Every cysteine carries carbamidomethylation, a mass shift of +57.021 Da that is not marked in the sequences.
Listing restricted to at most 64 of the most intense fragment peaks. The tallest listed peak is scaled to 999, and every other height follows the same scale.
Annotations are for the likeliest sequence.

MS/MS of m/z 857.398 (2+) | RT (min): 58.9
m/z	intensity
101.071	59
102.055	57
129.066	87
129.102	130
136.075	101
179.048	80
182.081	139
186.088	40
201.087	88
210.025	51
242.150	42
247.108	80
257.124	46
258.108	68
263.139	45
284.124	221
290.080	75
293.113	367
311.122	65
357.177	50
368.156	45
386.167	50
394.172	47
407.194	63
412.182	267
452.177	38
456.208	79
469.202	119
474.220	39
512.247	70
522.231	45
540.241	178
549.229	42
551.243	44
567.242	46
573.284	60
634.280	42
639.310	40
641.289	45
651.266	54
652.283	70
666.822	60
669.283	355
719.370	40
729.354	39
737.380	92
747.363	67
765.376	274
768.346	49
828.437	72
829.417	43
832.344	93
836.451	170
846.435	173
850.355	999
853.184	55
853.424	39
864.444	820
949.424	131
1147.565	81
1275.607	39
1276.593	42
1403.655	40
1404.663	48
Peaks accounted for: 182.081: y1 +Y, 311.122: y2 +E, 567.242: y5 +QGA, 850.355: y8 +PGE, 949.424: y9 +V, 407.194: b3 +KYD, 551.243: b5 +GS, 652.283: b6 +T, 765.376: b7 +I, 864.444: b8 +V, 1147.565: b11 +PGE, 1275.607: b12 +Q, 666.822: b13(2+) +G, 1403.655: b14 +A, 293.113: y2-H2O, 549.229: y5-H2O, 832.344: y8-H2O, 634.280: b6-H2O, 747.363: b7-H2O, 846.435: b8-H2O, 737.380: a7, 836.451: a8, 129.066: internal-GA, 186.088: internal-QG, 201.087: internal-AE, 257.124: internal-QGA, 258.108: internal-EQ, 284.124: internal-PGE, 386.167: internal-EQGA, 412.182: internal-PGEQ, 469.202: internal-PGEQG, 540.241: internal-PGEQGA, 101.071: Imm-Q, 102.055: Imm-E, 136.075: Imm-Y, 1404.663: b14 isotope
Shortlist:
* KYDGSTIVPGEQGAEY: 0.99
Calculated mass: 1712.7893 Da; Species: Homo sapiens; Observed mass: 1712.781 Da; Residues whose order the peaks leave open: K1-D3, G4-S5, P9-E11

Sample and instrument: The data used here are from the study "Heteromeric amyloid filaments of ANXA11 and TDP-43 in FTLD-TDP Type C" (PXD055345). The sample under study is from Homo sapiens. Conditions of this sample: material: prefrontal cortex, sarkosyl-insoluble filament extract; clinical group: FTLD-TDP type C; extract: sarkosyl-insoluble, chymotrypsin digest; fraction: 2. For digestion, chymotrypsin was used. Spectra were acquired by HCD fragmentation; the instrument was Q Exactive Plus.